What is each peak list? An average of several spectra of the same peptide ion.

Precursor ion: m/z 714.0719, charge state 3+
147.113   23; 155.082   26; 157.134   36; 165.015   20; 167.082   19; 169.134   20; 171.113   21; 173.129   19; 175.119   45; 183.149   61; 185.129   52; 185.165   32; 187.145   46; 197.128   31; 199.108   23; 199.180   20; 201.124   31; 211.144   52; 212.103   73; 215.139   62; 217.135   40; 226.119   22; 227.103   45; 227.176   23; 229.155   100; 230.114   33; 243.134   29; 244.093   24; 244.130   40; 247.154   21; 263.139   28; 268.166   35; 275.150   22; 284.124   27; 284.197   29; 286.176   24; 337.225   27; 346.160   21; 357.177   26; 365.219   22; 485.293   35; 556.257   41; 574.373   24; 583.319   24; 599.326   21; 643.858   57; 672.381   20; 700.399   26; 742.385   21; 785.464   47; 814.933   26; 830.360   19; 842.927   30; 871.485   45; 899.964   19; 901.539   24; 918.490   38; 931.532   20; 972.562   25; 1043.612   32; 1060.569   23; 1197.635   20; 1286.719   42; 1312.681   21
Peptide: LATLLNDIPPARLFEESLK
Est. probability: 0.90
Modifications: none
Elemental formula: C98H162N24O29
From protein: Poly(A) polymerase I (pcnB, P0ABF1)
Organism: Escherichia coli
Order not fixed by the main ion series: L1-A2, N6-D7, P9-L18
Annotation: y1 (147.113) | y11 (1286.719) | y11++ (643.858) | y12++ (700.399) | y14++ (814.933) | y15++ (871.485) | b2 (185.129) | b3 (286.176) | b3-H2O (268.166) | a2 (157.134)

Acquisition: Material from Escherichia coli was analysed. Fragmentation by HCD.